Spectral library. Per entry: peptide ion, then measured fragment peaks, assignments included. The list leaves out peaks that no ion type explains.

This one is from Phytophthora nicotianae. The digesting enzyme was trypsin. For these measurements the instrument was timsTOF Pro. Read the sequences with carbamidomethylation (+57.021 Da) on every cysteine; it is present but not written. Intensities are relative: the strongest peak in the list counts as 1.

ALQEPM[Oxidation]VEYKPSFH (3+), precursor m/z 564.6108
390.17(0.016) = y3|487.23(0.070) = y4|577.28(0.030) = y9 2+|594.30(0.038) = b10-H2O 2+|616.79(0.030) = y10-H2O 2+
745.36(0.051) = y12-H2O 2+|764.37(0.046) = PM[Oxidation]VEYK internal|778.40(0.068) = y6|907.44(0.073) = y7|1006.50(0.074) = y8
1153.55(0.027) = y9|1250.59(1.000) = y10|1361.63(0.225) = y11-H2O|1379.62(0.226) = y11|1489.69(0.084) = y12-H2O
1490.68(0.278) = y12-NH3|1507.71(0.298) = y12|1620.77(0.082) = y13
How sure: 0.98

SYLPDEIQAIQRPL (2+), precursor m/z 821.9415
251.11(0.034) = b2|385.26(0.076) = y3|513.32(0.059) = y4|626.40(0.035) = y5|705.31(0.087) = b6
818.40(0.115) = b7|825.50(0.141) = y7|938.59(0.074) = y8|1279.70(1.000) = y11
How sure: 0.99

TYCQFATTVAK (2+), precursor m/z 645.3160
237.12(0.089) = a2|373.21(0.015) = ATTV internal|425.15(0.025) = b3|519.32(0.057) = y5|553.22(0.057) = b4
590.35(0.162) = y6|719.42(0.024) = y7-H2O|737.42(0.301) = y7|848.47(0.030) = y8-NH3|865.48(0.284) = y8
1008.49(0.022) = y9-NH3|1025.52(1.000) = y9|1289.62(0.478) = parent
How sure: 0.99

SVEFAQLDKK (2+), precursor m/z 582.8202
275.21(0.036) = y2|357.18(0.041) = QLD internal|390.24(0.028) = y3|463.22(0.037) = b4|503.32(0.060) = y4
516.25(0.019) = b5-H2O|573.81(0.032) = parent-H2O 2+|614.35(0.030) = y5-NH3|631.38(0.108) = y5|702.42(0.276) = y6
849.49(0.396) = y7|890.43(0.021) = b8|960.52(0.183) = y8-H2O|978.53(0.711) = y8|1077.60(0.082) = y9
1164.63(1.000) = parent
How sure: 0.99